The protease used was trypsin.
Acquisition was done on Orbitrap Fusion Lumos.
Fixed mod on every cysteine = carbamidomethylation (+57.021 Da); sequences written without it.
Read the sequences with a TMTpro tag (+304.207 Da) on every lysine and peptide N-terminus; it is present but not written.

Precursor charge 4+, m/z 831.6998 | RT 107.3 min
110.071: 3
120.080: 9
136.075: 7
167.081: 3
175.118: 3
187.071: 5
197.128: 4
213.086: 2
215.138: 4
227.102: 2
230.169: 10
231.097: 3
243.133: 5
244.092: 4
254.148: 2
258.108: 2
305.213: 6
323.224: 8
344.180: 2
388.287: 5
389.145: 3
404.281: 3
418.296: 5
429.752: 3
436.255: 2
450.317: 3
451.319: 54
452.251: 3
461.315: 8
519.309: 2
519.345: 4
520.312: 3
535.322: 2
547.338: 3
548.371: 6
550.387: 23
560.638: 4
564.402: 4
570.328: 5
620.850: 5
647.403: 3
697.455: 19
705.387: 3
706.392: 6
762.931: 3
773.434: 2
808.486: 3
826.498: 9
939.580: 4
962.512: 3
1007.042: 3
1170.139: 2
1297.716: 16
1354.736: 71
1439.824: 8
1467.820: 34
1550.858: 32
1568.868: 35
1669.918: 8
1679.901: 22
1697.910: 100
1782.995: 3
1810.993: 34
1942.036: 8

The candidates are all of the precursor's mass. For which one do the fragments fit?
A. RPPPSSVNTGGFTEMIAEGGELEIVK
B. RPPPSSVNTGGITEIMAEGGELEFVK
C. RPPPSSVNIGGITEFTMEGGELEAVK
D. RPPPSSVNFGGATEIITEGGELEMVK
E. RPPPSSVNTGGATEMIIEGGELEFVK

It is B, RPPPSSVNTGGITEIMAEGGELEFVK. Match counts for b and y ions: 7 for A, 16 for B, 4 for C, 5 for D and 11 for E.

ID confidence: 99%
Fragment ions:
1697.910  b(14)
1354.736  b(11)
451.319  y(1)
1568.868  b(13)
1810.993  b(15)
1467.820  b(12)
1550.858  b(13)-H2O
550.387  y(2)
1679.901  b(14)-H2O
697.455  y(3)
1297.716  b(10)
826.498  y(4)
120.080  imm. F
461.315  b(1)
1439.824  a(12)
1669.918  a(14)
1942.036  b(16)
305.213  cleaved tag
243.133  int EI
570.328  b(8)++
620.850  b(9)++
187.071  int EG
244.092  int EGG
197.128  int IT-H2O
215.138  int IT
939.580  y(5)
231.097  int TE
962.512  b(16)-H2O++
808.486  y(4)-H2O
1782.995  a(15)
389.145  int MAEG
1007.042  b(17)++
213.086  int TE-H2O
344.180  int ITE
258.108  int AEG